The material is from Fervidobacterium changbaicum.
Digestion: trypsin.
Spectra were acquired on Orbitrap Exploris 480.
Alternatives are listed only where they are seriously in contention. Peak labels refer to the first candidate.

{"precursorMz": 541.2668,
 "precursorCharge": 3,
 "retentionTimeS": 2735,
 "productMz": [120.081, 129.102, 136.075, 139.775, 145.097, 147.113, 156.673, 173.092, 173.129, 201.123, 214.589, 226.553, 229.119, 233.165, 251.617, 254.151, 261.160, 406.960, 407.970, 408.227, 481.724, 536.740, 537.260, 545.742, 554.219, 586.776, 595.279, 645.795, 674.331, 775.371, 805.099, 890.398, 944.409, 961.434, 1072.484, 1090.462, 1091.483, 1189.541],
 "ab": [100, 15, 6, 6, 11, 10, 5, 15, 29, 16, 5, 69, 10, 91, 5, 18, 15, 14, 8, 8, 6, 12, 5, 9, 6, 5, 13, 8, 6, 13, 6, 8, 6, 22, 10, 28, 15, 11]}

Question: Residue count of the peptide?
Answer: 14 residues.

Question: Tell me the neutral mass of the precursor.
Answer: In daltons, 1620.779, from (m/z − 1.00728) × 3.

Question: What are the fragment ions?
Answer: y1 = 147.113; y3 = 408.227; y4 = 537.260; y5 = 674.331; y6 = 775.371; y7 = 890.398; y8 = 961.434; y9 = 1090.462; y9(2+) = 545.742; y10 = 1189.541; y10(2+) = 595.279; y11(2+) = 645.795; b2 = 261.160; y1-18 = 129.102; y8-17 = 944.409; y9-18 = 1072.484; y9-18(2+) = 536.740; y10-17(2+) = 586.776; a2 = 233.165; internal-AT-28 = 145.097; internal-AT = 173.092; internal-TV-28 = 173.129; internal-TV = 201.123; internal-VE = 229.119; imm F = 120.081

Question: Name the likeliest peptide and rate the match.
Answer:
1) FIATVEADTHENFK 0.99